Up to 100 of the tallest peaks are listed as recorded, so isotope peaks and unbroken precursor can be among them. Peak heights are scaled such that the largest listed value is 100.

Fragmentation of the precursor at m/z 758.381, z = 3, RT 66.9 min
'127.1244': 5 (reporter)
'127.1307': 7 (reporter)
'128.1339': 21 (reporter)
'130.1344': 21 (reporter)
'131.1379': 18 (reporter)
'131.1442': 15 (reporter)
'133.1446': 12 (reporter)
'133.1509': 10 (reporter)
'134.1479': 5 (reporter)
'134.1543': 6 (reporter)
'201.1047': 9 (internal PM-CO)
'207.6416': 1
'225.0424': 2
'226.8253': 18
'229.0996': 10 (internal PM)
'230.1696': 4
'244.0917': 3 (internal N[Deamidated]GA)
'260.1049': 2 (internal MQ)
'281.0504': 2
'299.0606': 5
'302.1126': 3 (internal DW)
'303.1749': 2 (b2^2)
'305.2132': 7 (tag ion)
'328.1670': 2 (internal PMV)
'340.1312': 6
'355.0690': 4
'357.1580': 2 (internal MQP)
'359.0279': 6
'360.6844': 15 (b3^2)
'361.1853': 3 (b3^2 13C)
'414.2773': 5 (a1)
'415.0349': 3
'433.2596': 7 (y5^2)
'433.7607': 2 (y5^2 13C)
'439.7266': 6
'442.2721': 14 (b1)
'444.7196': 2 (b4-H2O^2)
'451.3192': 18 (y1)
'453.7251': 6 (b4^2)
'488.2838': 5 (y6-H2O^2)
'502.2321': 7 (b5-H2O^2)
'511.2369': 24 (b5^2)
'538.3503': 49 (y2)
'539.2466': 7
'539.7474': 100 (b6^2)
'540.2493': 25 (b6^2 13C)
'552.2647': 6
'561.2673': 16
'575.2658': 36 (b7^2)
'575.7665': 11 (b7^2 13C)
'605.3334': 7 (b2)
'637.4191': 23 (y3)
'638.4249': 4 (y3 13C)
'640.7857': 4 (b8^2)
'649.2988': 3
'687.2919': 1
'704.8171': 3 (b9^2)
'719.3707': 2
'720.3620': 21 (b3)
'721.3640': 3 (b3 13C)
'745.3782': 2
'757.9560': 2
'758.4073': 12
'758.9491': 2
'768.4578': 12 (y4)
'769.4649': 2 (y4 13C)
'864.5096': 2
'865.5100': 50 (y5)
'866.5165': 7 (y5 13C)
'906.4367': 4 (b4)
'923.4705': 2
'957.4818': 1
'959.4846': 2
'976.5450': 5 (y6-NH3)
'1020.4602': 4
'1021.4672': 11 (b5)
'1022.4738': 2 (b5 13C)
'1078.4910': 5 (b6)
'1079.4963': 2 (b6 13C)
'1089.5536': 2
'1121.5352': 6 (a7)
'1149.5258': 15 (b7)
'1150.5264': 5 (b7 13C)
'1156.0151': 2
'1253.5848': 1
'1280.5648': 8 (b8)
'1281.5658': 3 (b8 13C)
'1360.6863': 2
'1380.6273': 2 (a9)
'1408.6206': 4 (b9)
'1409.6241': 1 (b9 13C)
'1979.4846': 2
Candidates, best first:
* [TMTpro]-HYDWN[Deamidated]GAMQPMVSK[TMTpro] (prob. 0.99)
Modifications: a TMTpro tag on the N-terminus, deamidation on N5 and a TMTpro tag on K14 | Elemental formula: C89[13C]14H155N21[15N]4O28S2 | Observed mass: 2272.121 Da | Order taken from the database: none

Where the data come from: Enzymatic digestion was performed using trypsin. Tandem mass spectra were obtained on Orbitrap Fusion Lumos.